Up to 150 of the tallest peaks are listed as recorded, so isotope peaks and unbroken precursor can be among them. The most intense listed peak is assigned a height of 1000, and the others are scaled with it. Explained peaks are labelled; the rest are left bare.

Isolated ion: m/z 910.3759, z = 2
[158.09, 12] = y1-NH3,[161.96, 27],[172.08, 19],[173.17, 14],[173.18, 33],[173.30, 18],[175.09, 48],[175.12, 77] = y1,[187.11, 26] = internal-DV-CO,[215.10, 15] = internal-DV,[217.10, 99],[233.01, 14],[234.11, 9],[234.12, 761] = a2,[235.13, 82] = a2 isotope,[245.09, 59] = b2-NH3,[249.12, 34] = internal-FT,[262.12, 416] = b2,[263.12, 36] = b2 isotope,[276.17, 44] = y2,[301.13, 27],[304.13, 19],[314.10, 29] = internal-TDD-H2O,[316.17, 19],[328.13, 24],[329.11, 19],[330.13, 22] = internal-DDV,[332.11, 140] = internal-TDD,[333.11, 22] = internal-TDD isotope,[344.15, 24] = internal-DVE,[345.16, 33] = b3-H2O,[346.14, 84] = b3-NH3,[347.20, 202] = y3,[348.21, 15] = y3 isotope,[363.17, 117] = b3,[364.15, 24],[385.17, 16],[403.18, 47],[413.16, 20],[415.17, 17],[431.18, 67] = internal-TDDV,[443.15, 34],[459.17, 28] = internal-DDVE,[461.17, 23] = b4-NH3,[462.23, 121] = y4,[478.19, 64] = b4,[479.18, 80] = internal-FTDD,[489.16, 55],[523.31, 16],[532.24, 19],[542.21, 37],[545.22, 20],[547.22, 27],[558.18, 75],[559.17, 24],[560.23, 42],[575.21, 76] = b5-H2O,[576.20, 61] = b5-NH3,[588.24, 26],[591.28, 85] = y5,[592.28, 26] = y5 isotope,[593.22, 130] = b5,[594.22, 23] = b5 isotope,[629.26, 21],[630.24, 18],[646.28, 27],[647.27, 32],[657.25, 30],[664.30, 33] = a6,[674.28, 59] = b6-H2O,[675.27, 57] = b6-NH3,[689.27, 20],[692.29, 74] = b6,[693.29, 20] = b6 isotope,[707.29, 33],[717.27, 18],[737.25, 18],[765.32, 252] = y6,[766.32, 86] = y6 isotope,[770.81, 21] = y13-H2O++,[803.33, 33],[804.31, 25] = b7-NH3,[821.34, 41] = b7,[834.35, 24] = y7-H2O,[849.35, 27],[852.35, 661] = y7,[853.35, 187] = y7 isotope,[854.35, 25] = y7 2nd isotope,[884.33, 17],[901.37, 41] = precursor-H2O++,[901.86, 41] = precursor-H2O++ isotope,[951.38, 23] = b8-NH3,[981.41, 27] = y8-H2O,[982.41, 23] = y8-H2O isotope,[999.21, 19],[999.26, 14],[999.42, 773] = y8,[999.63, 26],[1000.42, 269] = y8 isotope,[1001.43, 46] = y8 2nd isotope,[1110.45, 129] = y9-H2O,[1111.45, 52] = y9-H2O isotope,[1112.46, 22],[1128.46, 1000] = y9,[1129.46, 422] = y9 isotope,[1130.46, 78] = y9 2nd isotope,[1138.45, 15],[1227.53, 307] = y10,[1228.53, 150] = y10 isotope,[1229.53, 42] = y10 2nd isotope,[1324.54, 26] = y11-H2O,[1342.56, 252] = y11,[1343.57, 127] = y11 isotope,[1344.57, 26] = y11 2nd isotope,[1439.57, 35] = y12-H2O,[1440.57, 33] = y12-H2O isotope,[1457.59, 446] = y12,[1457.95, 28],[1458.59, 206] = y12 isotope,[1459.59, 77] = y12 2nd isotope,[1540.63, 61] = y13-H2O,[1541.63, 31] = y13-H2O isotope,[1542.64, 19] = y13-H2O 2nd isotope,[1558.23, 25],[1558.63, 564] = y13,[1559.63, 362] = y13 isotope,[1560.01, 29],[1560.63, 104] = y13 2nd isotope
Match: NFTDDVEFSC(+71.04)EDATR
Probability: 0.90
Alternative assignments: none found
Modified residues: propionamide on C10
Monoisotopic mass: 1818.7367 Da
Error: +0.3 ppm
Share of listed intensity explained: 88%
Bonds covered: 13 of 14
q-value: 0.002
Protein: 2-isopropylmalate synthase (leuA, O67862)
Protein positions: 131-145
Order not fixed by the main ion series: N1-F2

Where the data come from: Organism(s): Aquifex aeolicus. Sample details: strain: VF5; material: cells; medium: SME mineral medium with H2/CO2 and thiosulfate; time: late exponential phase; extract: soluble fraction. enzyme=trypsin. Instrument used: Q Exactive. Fragmentation used: HCD.